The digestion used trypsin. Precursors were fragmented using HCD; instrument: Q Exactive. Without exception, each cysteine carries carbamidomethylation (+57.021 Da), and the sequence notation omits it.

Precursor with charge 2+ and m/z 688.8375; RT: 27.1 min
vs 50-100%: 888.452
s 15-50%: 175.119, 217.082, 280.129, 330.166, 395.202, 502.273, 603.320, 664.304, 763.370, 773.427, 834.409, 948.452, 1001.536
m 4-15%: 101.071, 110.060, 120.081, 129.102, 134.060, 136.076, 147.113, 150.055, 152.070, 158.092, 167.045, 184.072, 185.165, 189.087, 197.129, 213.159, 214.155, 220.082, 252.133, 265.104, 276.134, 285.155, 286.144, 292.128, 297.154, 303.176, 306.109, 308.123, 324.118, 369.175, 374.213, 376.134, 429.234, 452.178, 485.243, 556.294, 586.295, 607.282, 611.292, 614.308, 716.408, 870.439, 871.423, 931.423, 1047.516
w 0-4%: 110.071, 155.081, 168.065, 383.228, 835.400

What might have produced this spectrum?
TDLVNAVGPDGYR 90%

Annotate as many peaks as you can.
{"136.076": "immonium Y", "158.092": "y1-17", "175.119": "y1", "189.087": "a2", "217.082": "b2", "285.155": "internal VNA", "330.166": "b3", "369.175": "internal VGPD", "395.202": "y3", "429.234": "b4", "607.282": "y5", "614.308": "b6", "664.304": "y6", "763.370": "y7", "834.409": "y8", "931.423": "y9-17", "948.452": "y9", "1047.516": "y10"}

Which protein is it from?
Ribulose bisphosphate carboxylase large chain, catalytic domain protein (HMP0721_2045, E6MJ60, Pseudoramibacter alactolyticus), residues 86 to 98.

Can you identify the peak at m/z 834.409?
For m/z 834.409, the assignment is y8: the last 8 residues (AVGPDGYR), charge 1+.

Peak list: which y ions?
y1, y3, y5, y6, y7, y8, y9 and y10.